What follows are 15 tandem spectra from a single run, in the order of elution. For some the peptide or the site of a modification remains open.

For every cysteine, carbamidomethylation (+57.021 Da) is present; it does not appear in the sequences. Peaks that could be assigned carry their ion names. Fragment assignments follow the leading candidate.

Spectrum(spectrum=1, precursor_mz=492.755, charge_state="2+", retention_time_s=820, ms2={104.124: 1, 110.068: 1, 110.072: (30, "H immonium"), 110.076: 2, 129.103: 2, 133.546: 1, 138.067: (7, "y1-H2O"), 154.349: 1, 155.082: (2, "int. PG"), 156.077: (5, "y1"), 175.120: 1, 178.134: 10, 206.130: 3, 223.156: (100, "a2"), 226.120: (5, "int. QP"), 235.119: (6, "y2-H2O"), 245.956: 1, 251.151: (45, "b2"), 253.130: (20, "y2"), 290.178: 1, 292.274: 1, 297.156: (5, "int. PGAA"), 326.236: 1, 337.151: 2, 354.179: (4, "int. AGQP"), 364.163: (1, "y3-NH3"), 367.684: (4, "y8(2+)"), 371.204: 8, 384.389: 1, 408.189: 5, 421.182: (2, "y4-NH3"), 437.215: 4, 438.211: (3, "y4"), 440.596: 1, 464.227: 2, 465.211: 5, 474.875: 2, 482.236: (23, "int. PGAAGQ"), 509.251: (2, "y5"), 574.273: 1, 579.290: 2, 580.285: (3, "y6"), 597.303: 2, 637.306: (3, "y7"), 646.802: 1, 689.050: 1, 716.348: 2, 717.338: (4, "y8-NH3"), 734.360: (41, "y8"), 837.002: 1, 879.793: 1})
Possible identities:
* HIPGAAGQPH (near certain)

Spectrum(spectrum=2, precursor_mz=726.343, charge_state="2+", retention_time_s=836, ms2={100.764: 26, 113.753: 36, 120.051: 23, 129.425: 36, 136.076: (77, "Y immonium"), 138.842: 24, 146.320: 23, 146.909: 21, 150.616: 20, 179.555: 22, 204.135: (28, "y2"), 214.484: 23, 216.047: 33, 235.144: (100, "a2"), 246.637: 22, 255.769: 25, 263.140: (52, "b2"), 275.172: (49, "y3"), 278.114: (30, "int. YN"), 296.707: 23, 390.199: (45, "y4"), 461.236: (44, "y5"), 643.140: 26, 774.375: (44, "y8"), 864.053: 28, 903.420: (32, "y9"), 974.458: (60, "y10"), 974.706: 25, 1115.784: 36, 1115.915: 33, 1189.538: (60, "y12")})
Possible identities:
* VYNTAEQNAAN[Deamidated]AGK (near certain)

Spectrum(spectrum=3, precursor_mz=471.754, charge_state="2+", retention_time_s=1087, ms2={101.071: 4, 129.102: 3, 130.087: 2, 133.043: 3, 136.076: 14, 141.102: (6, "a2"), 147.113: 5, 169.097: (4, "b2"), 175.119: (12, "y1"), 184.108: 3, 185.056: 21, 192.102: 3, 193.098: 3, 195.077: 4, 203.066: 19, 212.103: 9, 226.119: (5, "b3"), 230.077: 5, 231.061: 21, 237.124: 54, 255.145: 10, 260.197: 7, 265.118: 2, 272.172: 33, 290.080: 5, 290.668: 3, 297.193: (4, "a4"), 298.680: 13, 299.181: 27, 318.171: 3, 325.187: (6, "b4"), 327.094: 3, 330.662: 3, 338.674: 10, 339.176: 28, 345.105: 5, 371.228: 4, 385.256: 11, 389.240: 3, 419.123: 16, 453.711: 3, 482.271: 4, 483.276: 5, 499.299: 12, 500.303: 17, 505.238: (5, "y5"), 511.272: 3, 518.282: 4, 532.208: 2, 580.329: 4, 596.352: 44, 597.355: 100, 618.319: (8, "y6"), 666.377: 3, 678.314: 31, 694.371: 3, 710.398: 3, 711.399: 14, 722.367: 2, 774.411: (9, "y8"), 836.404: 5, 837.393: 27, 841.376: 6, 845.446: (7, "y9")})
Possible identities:
* PAGVLSGGER (very likely)

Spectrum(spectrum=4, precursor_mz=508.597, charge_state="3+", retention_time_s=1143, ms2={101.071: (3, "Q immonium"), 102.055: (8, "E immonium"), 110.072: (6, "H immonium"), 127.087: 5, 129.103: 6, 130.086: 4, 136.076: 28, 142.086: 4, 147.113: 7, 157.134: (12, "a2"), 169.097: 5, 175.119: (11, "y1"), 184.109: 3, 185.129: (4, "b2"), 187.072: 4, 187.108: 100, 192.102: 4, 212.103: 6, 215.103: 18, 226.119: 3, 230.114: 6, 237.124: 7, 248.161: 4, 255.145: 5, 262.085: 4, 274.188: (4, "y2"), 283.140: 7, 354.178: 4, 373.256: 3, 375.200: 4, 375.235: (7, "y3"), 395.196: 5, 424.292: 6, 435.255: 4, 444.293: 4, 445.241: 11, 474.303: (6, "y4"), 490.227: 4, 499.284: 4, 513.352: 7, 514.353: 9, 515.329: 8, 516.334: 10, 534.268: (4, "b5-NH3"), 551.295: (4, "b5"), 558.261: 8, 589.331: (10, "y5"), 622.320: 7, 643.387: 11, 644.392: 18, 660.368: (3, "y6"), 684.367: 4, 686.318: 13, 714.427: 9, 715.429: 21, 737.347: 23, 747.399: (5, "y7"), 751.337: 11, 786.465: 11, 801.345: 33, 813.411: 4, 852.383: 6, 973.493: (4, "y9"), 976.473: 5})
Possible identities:
* AIQHTPESADVTVR (very likely)

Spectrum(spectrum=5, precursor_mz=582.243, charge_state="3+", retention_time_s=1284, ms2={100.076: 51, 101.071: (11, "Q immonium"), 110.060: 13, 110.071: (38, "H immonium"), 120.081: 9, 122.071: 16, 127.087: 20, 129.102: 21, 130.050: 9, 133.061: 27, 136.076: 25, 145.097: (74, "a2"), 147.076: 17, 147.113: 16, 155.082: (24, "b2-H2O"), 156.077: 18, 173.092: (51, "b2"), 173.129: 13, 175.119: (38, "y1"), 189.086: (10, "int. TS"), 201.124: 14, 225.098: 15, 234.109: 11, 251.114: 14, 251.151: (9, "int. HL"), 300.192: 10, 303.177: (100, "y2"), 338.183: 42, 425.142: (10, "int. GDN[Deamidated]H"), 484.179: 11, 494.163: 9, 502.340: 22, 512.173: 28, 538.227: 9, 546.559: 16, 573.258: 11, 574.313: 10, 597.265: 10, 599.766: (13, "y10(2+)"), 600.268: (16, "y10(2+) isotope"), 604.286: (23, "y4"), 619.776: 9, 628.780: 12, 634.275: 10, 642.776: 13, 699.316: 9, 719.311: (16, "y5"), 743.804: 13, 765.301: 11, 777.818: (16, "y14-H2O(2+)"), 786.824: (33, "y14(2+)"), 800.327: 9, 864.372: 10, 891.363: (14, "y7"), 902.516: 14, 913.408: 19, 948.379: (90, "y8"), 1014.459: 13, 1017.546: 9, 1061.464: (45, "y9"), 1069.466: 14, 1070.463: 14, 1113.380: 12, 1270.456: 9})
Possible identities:
* ATSGDN[Deamidated]HLGGDDWDQR (very likely)

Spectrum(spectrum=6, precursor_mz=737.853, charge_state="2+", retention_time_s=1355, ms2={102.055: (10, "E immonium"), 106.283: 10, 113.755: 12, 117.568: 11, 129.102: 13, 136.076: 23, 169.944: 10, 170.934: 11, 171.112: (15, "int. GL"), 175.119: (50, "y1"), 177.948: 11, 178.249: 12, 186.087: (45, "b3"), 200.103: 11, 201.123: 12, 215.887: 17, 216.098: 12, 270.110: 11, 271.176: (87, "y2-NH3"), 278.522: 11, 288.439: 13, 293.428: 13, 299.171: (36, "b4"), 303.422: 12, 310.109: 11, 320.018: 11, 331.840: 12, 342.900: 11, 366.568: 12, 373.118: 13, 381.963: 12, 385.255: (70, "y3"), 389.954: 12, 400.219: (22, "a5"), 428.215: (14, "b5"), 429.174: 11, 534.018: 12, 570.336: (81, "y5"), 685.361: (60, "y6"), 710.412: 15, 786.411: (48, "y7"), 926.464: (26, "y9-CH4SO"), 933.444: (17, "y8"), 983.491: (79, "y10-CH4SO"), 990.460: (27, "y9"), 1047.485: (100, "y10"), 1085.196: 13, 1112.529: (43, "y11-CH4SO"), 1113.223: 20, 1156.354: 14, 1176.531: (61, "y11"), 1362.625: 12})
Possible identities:
* AGGLEGGM[Oxidation]TN[Deamidated]GQPLR (near certain)

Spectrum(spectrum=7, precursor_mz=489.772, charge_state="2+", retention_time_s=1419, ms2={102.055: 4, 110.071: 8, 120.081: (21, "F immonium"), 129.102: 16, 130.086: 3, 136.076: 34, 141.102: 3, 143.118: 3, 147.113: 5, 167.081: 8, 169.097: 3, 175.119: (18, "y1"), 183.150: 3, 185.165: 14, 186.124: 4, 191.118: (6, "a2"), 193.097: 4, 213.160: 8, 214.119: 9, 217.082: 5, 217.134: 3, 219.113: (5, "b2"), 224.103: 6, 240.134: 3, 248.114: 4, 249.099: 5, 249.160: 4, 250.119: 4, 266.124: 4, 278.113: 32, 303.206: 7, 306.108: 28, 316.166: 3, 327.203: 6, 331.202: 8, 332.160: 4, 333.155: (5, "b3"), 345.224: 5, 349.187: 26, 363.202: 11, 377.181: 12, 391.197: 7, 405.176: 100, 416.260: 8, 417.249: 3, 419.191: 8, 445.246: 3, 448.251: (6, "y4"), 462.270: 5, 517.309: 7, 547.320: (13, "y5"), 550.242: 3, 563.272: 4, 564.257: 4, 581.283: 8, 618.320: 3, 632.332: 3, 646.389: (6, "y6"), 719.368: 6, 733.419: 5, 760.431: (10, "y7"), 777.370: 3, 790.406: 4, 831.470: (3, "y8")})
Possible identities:
* FANVVTTAR (near certain)

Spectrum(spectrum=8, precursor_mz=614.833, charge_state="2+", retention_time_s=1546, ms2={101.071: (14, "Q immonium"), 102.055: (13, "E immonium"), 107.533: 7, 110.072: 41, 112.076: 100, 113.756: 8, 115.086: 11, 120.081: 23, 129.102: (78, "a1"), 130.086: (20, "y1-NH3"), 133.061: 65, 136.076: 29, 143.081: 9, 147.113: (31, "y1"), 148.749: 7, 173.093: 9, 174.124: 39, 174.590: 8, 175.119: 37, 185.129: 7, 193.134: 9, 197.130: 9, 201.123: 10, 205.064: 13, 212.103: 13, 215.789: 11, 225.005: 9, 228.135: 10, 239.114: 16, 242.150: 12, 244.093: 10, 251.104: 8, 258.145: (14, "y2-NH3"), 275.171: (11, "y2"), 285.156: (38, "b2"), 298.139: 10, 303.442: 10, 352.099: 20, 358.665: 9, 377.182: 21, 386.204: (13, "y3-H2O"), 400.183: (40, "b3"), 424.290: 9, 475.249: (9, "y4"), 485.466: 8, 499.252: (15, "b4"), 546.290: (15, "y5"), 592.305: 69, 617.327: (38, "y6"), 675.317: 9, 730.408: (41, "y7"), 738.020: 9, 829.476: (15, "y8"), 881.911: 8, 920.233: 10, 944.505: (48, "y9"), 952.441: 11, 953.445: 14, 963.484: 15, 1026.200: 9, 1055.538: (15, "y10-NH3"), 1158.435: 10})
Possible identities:
* K[Formyl]QDVLAAAEQK (very likely)

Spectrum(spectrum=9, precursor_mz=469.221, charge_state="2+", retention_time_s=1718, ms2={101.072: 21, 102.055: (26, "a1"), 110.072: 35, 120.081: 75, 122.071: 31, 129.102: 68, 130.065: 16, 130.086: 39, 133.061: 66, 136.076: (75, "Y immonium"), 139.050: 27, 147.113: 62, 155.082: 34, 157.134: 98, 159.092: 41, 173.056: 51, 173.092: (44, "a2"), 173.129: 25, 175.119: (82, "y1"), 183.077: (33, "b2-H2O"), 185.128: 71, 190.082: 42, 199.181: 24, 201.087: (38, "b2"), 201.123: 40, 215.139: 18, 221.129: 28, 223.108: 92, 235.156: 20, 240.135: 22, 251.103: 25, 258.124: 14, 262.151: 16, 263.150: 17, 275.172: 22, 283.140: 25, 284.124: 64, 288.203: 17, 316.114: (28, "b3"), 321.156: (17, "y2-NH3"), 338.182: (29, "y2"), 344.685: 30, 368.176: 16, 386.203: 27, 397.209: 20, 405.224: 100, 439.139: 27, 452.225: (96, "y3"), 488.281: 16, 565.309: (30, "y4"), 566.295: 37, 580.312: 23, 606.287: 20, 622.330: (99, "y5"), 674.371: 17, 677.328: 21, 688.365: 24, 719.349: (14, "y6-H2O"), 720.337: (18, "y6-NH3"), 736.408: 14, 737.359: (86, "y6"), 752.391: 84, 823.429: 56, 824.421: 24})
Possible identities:
* [Formyl]-TADGINYR (likely)
* T[Formyl]ADGINYR (long shot)

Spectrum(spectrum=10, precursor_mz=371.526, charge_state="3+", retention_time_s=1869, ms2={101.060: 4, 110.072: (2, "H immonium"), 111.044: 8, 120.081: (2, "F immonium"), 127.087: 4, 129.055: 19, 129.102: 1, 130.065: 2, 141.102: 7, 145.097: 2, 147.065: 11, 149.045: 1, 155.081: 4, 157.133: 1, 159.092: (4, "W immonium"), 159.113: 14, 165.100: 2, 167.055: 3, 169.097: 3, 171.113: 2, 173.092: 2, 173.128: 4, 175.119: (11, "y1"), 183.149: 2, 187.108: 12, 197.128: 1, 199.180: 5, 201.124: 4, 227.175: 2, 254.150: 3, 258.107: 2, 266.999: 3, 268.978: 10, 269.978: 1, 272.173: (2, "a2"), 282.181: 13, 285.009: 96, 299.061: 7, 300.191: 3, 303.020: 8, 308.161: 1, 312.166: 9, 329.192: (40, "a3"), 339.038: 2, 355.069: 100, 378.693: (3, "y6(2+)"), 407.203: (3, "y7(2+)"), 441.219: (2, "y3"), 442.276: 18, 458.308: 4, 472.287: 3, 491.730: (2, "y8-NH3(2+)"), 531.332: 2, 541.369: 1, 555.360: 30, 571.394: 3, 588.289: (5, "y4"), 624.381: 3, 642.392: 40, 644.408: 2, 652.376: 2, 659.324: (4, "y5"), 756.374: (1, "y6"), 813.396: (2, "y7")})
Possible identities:
* LWGPAFHER (very likely)

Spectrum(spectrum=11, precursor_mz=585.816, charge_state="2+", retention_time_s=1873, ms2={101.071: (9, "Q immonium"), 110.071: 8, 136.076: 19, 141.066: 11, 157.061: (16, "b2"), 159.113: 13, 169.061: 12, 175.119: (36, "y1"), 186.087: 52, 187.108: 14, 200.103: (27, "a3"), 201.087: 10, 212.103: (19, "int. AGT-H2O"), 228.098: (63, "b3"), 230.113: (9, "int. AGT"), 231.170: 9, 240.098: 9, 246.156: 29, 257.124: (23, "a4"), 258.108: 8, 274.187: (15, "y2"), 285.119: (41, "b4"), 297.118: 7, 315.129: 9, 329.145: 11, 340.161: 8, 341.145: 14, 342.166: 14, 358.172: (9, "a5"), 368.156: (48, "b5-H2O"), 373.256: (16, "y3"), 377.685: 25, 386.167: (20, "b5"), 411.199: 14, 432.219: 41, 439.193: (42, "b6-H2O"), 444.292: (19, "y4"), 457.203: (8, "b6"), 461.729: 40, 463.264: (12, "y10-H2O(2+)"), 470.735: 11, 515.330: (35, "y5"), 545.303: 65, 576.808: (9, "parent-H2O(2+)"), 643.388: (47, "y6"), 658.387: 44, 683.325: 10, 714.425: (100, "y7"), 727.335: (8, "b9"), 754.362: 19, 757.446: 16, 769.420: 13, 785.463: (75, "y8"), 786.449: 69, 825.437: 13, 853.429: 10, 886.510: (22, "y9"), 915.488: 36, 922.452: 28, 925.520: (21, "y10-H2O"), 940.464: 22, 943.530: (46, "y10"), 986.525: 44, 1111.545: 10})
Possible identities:
* [Formyl]-GAAGTAAQAAVVR (very likely)

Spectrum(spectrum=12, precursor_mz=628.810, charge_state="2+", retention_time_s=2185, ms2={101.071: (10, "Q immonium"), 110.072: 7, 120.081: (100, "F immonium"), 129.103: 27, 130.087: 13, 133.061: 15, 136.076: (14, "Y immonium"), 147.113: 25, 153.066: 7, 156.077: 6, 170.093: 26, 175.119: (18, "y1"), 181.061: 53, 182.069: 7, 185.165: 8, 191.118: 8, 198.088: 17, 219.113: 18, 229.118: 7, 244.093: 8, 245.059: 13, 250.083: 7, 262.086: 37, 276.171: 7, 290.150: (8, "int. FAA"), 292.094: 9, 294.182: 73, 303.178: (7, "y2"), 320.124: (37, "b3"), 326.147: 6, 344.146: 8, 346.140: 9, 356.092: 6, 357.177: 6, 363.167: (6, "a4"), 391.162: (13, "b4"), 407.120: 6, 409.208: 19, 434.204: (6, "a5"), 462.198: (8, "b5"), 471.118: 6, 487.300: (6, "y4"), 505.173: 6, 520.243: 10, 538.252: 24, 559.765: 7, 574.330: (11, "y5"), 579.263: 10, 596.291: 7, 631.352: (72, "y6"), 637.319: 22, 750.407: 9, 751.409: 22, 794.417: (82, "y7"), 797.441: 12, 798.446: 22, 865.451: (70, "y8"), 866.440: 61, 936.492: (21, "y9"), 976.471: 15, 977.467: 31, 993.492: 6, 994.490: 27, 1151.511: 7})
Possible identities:
* GDFAAYGSALQR as its M+1 isotope (near certain)

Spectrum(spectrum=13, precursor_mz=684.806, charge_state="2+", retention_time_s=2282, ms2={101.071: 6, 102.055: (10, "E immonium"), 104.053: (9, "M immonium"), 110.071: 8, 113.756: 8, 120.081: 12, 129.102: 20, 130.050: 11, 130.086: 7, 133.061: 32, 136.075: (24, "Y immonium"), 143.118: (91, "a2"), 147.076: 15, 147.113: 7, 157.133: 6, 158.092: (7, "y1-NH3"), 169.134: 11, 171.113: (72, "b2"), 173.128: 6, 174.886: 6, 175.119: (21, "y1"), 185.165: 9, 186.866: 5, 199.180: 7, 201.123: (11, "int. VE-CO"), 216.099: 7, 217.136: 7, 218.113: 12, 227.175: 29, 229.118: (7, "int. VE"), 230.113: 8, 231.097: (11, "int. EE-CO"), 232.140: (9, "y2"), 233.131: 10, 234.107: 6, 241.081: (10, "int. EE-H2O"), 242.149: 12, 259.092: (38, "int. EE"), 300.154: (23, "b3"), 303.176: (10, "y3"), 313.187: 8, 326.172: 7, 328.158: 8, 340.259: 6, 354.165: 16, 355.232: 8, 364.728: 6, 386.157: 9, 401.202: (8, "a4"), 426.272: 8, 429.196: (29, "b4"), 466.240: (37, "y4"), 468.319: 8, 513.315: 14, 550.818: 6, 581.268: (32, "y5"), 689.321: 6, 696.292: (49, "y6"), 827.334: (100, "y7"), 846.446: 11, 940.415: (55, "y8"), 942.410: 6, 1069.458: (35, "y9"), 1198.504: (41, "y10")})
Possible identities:
* AVEEIMDDYAGR (near certain)

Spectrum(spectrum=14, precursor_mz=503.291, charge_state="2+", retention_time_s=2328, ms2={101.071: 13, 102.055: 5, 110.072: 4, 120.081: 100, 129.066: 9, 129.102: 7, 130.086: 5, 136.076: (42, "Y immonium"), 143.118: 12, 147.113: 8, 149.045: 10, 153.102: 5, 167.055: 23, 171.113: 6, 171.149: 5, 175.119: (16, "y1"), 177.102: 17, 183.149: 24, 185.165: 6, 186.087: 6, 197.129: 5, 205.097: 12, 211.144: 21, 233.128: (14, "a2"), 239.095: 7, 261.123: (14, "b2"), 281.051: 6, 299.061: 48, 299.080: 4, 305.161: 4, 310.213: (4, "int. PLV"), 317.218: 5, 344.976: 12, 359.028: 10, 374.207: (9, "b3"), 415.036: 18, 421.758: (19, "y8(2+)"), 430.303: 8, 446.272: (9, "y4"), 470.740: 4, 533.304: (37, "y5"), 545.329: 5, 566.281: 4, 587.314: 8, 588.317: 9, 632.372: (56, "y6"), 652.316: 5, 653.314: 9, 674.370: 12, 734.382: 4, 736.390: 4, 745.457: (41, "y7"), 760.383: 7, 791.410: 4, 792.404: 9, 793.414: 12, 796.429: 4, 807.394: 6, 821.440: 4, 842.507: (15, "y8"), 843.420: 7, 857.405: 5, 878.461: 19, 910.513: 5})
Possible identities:
* YPLVSAISR (near certain)

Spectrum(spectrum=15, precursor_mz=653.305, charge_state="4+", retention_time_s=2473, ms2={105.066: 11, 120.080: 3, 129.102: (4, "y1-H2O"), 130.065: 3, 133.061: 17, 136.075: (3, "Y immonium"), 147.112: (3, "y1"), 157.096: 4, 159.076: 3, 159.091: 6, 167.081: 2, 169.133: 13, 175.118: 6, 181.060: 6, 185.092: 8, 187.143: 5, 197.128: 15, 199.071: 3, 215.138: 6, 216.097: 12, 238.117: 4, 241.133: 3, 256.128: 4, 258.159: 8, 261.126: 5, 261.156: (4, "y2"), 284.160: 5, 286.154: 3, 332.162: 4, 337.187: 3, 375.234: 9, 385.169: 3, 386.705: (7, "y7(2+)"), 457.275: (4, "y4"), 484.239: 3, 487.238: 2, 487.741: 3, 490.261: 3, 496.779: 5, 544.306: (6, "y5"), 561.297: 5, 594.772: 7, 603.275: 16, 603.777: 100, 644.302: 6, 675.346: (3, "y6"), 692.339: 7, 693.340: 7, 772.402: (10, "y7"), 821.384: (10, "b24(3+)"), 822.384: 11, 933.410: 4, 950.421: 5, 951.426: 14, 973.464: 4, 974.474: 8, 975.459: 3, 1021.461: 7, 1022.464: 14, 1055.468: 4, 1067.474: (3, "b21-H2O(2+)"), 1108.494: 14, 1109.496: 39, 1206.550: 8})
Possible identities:
* DGSHYKITGTATGVDM[Oxidation]AN[Deamidated]PMSPVNK as its M+2 isotope (likely)
* DGSHYKITGTATGVDM[Oxidation]ANPMSPVNK as its M+3 isotope (long shot)

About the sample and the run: Species in the dataset: Homo sapiens and Mycobacterium tuberculosis H37Rv. Sample details: material: exhaled breath condensate; extract: total protein, trypsin digest. Proteins were cut into peptides with trypsin. Source instrument: Q Exactive HF-X.